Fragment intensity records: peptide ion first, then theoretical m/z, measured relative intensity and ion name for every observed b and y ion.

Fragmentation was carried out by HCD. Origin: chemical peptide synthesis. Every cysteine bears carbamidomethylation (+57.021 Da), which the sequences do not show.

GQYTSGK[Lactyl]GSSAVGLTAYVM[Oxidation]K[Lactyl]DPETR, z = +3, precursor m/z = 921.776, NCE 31
175.1190 | 251 [y_1+]
186.0873 | 351 [b_2+]
276.1666 | 236 [y_2+]
349.1506 | 118 [b_3+]
405.2092 | 5 [y_3+]
409.2061 | 26 [y_6++]
426.1983 | 131 [b_8++]
450.1983 | 55 [b_4+]
482.7238 | 33 [y_7++]
502.2620 | 1000 [y_4+]
513.2303 | 5 [b_10++]
532.2581 | 58 [y_8++]
548.7489 | 27 [b_11++]
594.2518 | 63 [b_6+]
613.7897 | 155 [y_9++]
617.2889 | 241 [y_5+]
649.3083 | 4 [y_10++]
699.8321 | 105 [y_11++]
756.3741 | 15 [y_12++]
794.3679 | 113 [b_7+]
817.4050 | 260 [y_6+]
834.4191 | 42 [y_14++]
869.9376 | 14 [y_15++]
900.4442 | 195 [b_18++]
913.4537 | 22 [y_16++]
938.4214 | 24 [b_9+]
964.4404 | 341 [y_7+]
1063.5088 | 260 [y_8+]
1074.0199 | 16 [b_20++]
1195.5590 | 54 [b_12+]
1226.5721 | 265 [y_9+]
1252.5804 | 58 [b_13+]
1297.6093 | 66 [y_10+]
1365.6644 | 8 [b_14+]
1398.6570 | 49 [y_11+]
1466.7122 | 29 [b_15+]
1568.7625 | 75 [y_13+]
1667.8309 | 28 [y_14+]
1738.8680 | 21 [y_15+]

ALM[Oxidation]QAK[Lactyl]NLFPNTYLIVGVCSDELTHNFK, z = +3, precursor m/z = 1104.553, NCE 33
147.1128 | 539 [y_1+]
185.1284 | 778 [b_2+]
294.1812 | 519 [y_2+]
332.1638 | 639 [b_3+]
408.2242 | 676 [y_3+]
460.2224 | 585 [b_4+]
531.2595 | 725 [b_5+]
545.2831 | 1000 [y_4+]
646.3307 | 792 [y_5+]
958.5026 | 969 [b_8+]
1090.5164 | 948 [y_9+]

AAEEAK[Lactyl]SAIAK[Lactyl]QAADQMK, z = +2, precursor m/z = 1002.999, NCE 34
143.0815 | 234 [b_2+]
147.1128 | 713 [y_1+]
272.1241 | 1000 [b_3+]
401.1667 | 328 [b_4+]
592.2759 | 342 [y_5+]
663.3130 | 279 [y_6+]
991.4877 | 413 [y_8+]
1062.5248 | 725 [y_9+]
1246.6460 | 376 [y_11+]
1333.6780 | 643 [y_12+]

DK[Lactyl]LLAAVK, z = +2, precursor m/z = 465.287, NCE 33
147.1128 | 508 [y_1+]
246.1812 | 335 [y_2+]
316.1503 | 661 [b_2+]
317.2183 | 280 [y_3+]
388.2554 | 421 [y_4+]
407.7735 | 56 [y_7++]
429.2344 | 198 [b_3+]
501.3395 | 603 [y_5+]
542.3184 | 42 [b_4+]
613.3555 | 56 [b_5+]
614.4236 | 1000 [y_6+]

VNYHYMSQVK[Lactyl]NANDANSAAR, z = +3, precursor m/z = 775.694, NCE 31
159.1002 | 80 [y_3++]
175.1190 | 377 [y_1+]
214.1186 | 179 [b_2+]
246.1561 | 136 [y_2+]
317.1932 | 72 [y_3+]
377.1819 | 61 [b_3+]
404.2252 | 174 [y_4+]
448.1920 | 56 [b_7++]
512.2213 | 11 [b_8++]
514.2408 | 192 [b_4+]
518.2681 | 315 [y_5+]
561.7555 | 27 [b_9++]
589.3052 | 562 [y_6+]
602.2892 | 104 [y_11++]
661.8135 | 51 [b_10++]
677.3042 | 244 [b_5+]
704.3322 | 332 [y_7+]
754.3536 | 77 [b_12++]
808.3447 | 288 [b_6+]
818.3751 | 897 [y_8+]
868.8885 | 42 [b_14++]
889.4122 | 573 [y_9+]
895.3767 | 159 [b_7+]
904.4070 | 11 [b_15++]
906.4207 | 7 [y_16++]
1003.4551 | 1000 [y_10+]
1023.4353 | 362 [b_8+]
1040.4631 | 13 [b_18++]
1122.5037 | 534 [b_9+]
1203.5713 | 164 [y_11+]
1302.6396 | 22 [y_12+]
1322.6198 | 94 [b_10+]
1436.6627 | 32 [b_11+]
1507.6998 | 11 [b_12+]

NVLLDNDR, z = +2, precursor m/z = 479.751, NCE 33
175.1190 | 254 [y_1+]
214.1186 | 307 [b_2+]
290.1459 | 22 [y_2+]
327.2027 | 99 [b_3+]
404.1888 | 312 [y_3+]
519.2158 | 258 [y_4+]
632.2998 | 553 [y_5+]
745.3839 | 1000 [y_6+]
844.4523 | 17 [y_7+]

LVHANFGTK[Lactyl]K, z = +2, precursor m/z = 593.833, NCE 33
147.1128 | 133 [y_1+]
213.1598 | 31 [b_2+]
347.2289 | 254 [y_2+]
350.2187 | 258 [b_3+]
421.2558 | 44 [b_4+]
448.2766 | 50 [y_3+]
487.7563 | 1000 [y_8++]
505.2980 | 83 [y_4+]
535.2987 | 25 [b_5+]
537.2905 | 93 [y_9++]
652.3665 | 121 [y_5+]
682.3671 | 30 [b_6+]
739.3886 | 22 [b_7+]
766.4094 | 269 [y_6+]
837.4465 | 501 [y_7+]
840.4363 | 29 [b_8+]
974.5054 | 247 [y_8+]
1073.5739 | 15 [y_9+]

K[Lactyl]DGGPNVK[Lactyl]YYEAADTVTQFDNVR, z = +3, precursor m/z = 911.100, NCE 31
175.1190 | 423 [y_1+]
187.0895 | 21 [b_3++]
252.1323 | 8 [y_4++]
274.1874 | 147 [y_2+]
316.1503 | 57 [b_2+]
388.2303 | 270 [y_3+]
389.6957 | 21 [y_6++]
430.1932 | 120 [b_4+]
440.2196 | 76 [y_7++]
470.7404 | 120 [b_8++]
503.2572 | 201 [y_4+]
527.2460 | 48 [b_5+]
552.2720 | 91 [b_9++]
633.8037 | 45 [b_10++]
641.2889 | 100 [b_6+]
650.3256 | 433 [y_5+]
698.3250 | 125 [b_11++]
733.8436 | 32 [b_12++]
740.3574 | 363 [b_7+]
769.3621 | 9 [b_13++]
778.3842 | 299 [y_6+]
826.8755 | 7 [b_14++]
879.4319 | 1000 [y_7+]
940.4734 | 216 [b_8+]
978.5003 | 295 [y_8+]
996.4709 | 3 [y_16++]
1041.4867 | 31 [b_18++]
1079.5480 | 210 [y_9+]
1103.5367 | 268 [b_9+]
1151.5530 | 8 [y_19++]
1172.5344 | 6 [b_20++]
1180.0637 | 38 [y_20++]
1194.5750 | 259 [y_10+]
1208.5745 | 5 [y_21++]
1265.6121 | 112 [y_11+]
1266.6001 | 148 [b_10+]
1336.6492 | 120 [y_12+]
1395.6427 | 4 [b_11+]
1465.6918 | 50 [y_13+]
1466.6798 | 16 [b_12+]
1537.7169 | 3 [b_13+]
1628.7551 | 24 [y_14+]
1652.7439 | 9 [b_14+]

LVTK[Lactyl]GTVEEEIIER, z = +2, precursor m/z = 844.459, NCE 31
175.1190 | 358 [y_1+]
213.1598 | 551 [b_2+]
304.1616 | 197 [y_2+]
314.2074 | 108 [b_3+]
417.2456 | 130 [y_3+]
514.3235 | 54 [b_4+]
530.3297 | 83 [y_4+]
571.3450 | 32 [b_5+]
636.3401 | 66 [b_11++]
659.3723 | 167 [y_5+]
672.3926 | 23 [b_6+]
687.8592 | 33 [y_11++]
738.3831 | 175 [y_12++]
757.4034 | 5 [b_13++]
771.4611 | 29 [b_7+]
788.4149 | 158 [y_6+]
917.4575 | 512 [y_7+]
1016.5259 | 246 [y_8+]
1029.5463 | 78 [b_9+]
1117.5735 | 273 [y_9+]
1158.5889 | 8 [b_10+]
1174.5950 | 1000 [y_10+]
1271.6730 | 10 [b_11+]
1374.7111 | 160 [y_11+]
1475.7588 | 308 [y_12+]

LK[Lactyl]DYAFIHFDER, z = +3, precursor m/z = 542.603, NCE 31
175.1190 | 570 [y_1+]
304.1616 | 1000 [y_2+]
314.2074 | 162 [b_2+]
332.1711 | 25 [b_5++]
352.1616 | 361 [y_5++]
408.7036 | 35 [y_6++]
419.1885 | 226 [y_3+]
429.2344 | 140 [b_3+]
462.2473 | 25 [b_7++]
482.2378 | 71 [y_7++]
517.7563 | 151 [y_8++]
566.2569 | 421 [y_4+]
592.2977 | 29 [b_4+]
599.2880 | 126 [y_9++]
656.8015 | 266 [y_10++]
663.3348 | 61 [b_5+]
703.3158 | 810 [y_5+]
756.8595 | 140 [y_11++]
810.4033 | 64 [b_6+]
816.3999 | 343 [y_6+]
963.4683 | 193 [y_7+]
1034.5054 | 212 [y_8+]
1197.5687 | 66 [y_9+]
1312.5957 | 55 [y_10+]

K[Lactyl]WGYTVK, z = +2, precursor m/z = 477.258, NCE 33
147.1128 | 489 [y_1+]
246.1812 | 218 [y_2+]
284.1605 | 19 [y_5++]
347.2289 | 222 [y_3+]
387.2027 | 178 [b_2+]
444.2242 | 141 [b_3+]
510.2922 | 81 [y_4+]
567.3137 | 1000 [y_5+]
607.2875 | 68 [b_4+]
708.3351 | 31 [b_5+]
753.3930 | 707 [y_6+]

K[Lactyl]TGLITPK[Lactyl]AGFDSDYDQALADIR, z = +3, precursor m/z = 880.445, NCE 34
175.1190 | 800 [y_1+]
288.2030 | 1000 [y_2+]
302.1711 | 214 [b_2+]
359.1925 | 309 [b_3+]
403.2299 | 108 [y_3+]
472.2766 | 288 [b_4+]
474.2671 | 265 [y_4+]
587.3511 | 176 [y_5+]
786.4468 | 188 [y_7+]
793.3601 | 923 [y_14++]
1064.5371 | 169 [y_9+]